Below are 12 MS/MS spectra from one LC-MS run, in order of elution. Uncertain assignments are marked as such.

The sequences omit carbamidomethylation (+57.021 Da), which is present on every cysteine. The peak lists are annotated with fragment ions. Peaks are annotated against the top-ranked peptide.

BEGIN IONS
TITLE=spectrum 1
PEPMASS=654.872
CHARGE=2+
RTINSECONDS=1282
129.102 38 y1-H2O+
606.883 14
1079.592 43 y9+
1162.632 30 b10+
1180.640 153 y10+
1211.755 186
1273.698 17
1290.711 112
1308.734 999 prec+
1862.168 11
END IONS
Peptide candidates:
* KTGNKIRYNSK (90%)
Calculated monoisotopic mass: 1307.7310 Da
Neutral mass: 1307.729 Da

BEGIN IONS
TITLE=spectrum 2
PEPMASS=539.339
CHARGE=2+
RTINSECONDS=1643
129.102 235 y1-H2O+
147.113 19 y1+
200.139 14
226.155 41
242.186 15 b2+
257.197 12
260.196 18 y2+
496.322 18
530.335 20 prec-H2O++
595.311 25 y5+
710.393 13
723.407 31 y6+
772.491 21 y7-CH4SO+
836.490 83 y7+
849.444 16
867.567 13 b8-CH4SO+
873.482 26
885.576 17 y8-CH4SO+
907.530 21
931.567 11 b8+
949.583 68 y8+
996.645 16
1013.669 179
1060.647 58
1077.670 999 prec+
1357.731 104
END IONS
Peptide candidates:
* KLLKTSM(ox)LK (90%)
Calculated monoisotopic mass: 1076.6628 Da
Protein: Dynamin-like GTPase OPA1, mitochondrial (OPA1, O60313)
Neutral mass: 1076.663 Da

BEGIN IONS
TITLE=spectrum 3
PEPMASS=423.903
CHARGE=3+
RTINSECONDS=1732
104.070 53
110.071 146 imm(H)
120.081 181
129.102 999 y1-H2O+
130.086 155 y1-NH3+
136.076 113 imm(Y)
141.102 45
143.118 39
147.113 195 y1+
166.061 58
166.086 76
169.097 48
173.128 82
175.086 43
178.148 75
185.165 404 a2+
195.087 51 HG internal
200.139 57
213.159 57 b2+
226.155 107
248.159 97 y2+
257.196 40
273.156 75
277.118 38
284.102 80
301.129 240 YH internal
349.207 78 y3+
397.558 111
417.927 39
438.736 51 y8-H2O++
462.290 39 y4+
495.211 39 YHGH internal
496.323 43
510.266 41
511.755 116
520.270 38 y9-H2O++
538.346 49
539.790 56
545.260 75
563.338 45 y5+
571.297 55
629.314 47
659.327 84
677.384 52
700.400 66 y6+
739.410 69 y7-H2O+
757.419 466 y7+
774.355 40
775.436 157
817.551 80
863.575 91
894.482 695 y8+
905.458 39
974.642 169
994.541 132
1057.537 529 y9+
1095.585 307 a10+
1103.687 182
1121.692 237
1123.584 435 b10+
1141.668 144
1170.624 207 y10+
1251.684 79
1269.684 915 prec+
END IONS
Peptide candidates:
* VIYHGHTLTTK (99%)
Calculated monoisotopic mass: 1268.6877 Da
Protein: 1-phosphatidylinositol 4,5-bisphosphate phosphodiesterase gamma-1 (PLCG1, P19174)
Neutral mass: 1268.687 Da

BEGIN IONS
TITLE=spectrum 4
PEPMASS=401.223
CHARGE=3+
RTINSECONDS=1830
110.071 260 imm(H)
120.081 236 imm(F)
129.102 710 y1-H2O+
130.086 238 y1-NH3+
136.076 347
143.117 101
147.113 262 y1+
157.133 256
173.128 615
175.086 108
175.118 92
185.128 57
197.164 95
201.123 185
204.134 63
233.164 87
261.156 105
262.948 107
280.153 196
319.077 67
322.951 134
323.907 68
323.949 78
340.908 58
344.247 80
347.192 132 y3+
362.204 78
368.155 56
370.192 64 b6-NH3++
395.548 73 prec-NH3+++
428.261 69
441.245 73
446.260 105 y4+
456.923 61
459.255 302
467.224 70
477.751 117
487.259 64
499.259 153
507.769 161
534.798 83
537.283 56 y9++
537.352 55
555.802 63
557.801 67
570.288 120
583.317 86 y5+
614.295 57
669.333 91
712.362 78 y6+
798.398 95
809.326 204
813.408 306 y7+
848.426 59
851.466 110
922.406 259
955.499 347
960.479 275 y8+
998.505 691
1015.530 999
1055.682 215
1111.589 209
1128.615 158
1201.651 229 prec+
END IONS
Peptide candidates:
* KLFTEHVAEK (99%)
Calculated monoisotopic mass: 1200.6503 Da
Protein: CDK2-associated and cullin domain-containing protein 1 (CACUL1, Q86Y37)
Neutral mass: 1200.647 Da

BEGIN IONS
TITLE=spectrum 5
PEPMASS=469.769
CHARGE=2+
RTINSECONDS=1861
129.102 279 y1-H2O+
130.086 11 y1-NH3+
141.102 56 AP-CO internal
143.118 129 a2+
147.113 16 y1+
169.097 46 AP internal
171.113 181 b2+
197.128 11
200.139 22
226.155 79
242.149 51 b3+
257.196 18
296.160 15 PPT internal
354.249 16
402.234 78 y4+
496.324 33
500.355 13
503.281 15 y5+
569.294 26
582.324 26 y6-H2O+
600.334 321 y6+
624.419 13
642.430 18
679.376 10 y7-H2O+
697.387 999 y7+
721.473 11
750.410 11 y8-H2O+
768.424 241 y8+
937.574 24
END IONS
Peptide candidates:
* AVAPPTPASK (99%)
Calculated monoisotopic mass: 937.5233 Da
Protein: Chromobox protein homolog 2 (CBX2, Q14781)
Neutral mass: 937.523 Da

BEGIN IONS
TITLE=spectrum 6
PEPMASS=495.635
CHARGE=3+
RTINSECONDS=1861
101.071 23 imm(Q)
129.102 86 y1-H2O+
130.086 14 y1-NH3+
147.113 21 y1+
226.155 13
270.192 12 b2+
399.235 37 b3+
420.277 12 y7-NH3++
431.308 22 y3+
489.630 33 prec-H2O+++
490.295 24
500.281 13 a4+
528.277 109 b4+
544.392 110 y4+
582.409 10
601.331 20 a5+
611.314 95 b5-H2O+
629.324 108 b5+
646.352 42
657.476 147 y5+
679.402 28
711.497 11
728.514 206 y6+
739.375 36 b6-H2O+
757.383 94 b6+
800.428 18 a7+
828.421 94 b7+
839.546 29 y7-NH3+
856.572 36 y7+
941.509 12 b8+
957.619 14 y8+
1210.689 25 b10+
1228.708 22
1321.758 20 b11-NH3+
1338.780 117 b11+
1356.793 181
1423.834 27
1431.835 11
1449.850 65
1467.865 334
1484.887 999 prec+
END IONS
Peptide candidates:
* RLEETQALLRKK (99%)
Calculated monoisotopic mass: 1483.8835 Da
Protein: Dynactin subunit 1 (DCTN1, Q14203)
Neutral mass: 1483.883 Da

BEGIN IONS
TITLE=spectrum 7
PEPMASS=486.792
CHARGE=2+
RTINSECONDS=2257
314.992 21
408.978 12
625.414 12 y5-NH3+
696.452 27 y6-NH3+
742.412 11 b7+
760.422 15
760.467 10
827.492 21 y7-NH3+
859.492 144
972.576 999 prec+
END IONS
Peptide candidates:
* GAMAVRRVL (60%)
Neutral mass: 971.569 Da

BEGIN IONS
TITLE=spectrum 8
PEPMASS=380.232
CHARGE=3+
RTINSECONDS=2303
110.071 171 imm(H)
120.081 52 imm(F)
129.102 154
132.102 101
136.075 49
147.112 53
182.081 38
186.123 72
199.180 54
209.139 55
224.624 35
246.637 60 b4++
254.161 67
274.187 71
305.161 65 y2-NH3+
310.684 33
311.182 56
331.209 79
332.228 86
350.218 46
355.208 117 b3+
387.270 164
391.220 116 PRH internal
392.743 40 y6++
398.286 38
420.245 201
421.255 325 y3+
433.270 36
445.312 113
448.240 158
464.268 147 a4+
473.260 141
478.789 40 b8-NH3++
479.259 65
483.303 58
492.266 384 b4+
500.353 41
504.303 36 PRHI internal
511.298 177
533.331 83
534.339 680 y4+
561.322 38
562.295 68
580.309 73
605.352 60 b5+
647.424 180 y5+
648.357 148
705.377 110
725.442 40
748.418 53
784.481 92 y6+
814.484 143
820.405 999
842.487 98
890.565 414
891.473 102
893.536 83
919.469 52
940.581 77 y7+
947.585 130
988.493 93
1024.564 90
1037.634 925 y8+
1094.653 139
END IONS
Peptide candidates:
* TPRHIIVRF (99%)
Calculated monoisotopic mass: 1137.6771 Da
Protein: LINE-1 retrotransposable element ORF1 protein (L1RE1, Q9UN81)
Neutral mass: 1137.674 Da

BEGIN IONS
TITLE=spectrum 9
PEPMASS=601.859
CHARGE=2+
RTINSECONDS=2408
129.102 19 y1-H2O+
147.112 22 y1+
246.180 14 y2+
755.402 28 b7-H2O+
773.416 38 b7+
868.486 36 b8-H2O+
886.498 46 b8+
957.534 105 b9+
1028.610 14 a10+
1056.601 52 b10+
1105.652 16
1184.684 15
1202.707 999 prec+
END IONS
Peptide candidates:
* RVSTEVTLAVK (90%)
Calculated monoisotopic mass: 1201.7030 Da
Protein: Phosphatidylinositol-3-phosphatase SAC1 (SACM1L, Q9NTJ5)
Neutral mass: 1201.703 Da

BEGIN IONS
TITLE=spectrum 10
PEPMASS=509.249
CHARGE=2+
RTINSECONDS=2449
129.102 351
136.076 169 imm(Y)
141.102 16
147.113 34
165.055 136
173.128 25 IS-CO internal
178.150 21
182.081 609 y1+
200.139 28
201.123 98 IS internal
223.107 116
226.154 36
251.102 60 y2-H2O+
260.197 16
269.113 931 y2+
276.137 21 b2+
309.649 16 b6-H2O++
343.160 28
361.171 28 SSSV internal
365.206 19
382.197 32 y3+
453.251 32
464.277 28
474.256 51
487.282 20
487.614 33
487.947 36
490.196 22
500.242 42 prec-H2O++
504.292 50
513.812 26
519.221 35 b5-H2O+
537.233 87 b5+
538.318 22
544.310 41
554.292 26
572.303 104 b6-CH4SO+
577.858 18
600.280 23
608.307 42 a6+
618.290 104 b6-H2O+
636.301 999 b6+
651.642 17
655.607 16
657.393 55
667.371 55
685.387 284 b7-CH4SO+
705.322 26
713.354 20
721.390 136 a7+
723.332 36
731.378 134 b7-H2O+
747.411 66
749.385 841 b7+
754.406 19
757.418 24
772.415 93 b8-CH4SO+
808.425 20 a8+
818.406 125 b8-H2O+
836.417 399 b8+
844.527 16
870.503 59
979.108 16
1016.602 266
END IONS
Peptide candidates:
* KM(ox)SSSVISY (99%)
Calculated monoisotopic mass: 1016.4848 Da
Protein: Protein zwilch homolog (ZWILCH, Q9H900)
Neutral mass: 1016.483 Da

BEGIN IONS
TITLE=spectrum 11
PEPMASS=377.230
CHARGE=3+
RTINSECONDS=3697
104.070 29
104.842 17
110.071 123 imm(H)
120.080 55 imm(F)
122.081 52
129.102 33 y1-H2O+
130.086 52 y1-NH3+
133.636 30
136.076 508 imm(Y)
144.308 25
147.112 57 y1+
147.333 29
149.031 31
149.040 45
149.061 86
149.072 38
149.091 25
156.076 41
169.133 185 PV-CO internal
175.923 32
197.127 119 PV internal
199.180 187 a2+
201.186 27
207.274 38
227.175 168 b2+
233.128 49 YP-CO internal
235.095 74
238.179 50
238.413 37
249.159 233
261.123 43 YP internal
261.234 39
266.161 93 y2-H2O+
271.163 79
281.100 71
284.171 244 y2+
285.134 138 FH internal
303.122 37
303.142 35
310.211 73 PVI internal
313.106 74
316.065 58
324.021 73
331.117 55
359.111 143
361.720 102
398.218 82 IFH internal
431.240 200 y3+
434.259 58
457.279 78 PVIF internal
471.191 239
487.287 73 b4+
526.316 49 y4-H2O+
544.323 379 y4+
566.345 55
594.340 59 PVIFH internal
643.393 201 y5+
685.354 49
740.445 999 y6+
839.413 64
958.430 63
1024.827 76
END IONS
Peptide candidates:
* ILYPVIFHK (99%)
Calculated monoisotopic mass: 1128.6696 Da
Protein: snRNA-activating protein complex subunit 3 (SNAPC3, Q92966)
Neutral mass: 1128.668 Da

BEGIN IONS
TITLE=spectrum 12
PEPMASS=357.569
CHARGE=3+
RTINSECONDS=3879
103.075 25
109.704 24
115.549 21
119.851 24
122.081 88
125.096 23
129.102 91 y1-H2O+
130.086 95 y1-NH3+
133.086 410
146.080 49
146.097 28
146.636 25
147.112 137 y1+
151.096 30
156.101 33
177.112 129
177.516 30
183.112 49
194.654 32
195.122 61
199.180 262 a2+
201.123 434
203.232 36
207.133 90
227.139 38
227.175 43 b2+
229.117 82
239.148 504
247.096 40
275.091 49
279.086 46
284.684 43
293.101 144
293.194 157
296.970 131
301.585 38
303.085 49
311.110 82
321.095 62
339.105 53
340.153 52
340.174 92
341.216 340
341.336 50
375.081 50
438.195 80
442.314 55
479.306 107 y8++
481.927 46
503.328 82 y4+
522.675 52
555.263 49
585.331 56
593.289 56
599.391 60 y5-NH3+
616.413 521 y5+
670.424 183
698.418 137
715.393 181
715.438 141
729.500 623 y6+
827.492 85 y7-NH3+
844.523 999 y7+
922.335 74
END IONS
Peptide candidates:
* LLDIIRSLK (99%)
Calculated monoisotopic mass: 1069.6859 Da
Protein: Acyl-CoA 6-desaturase (FADS2, O95864)
Neutral mass: 1069.685 Da

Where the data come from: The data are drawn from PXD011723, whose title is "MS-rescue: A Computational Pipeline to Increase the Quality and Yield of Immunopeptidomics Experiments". Organism: Homo sapiens. Experimental condition: strain: Jurkat; material: cells; health: T-cell acute lymphoblastic leukemia; treatment: lysis with Triton X-100; dose: 0.113% (w/v); detergent concentration: high relative to critical micelle concentration; extract: HLA class I immunoprecipitation (W6/32); fraction: pooled odd fractions. Protease: none. The measurements were made on Orbitrap Fusion Lumos.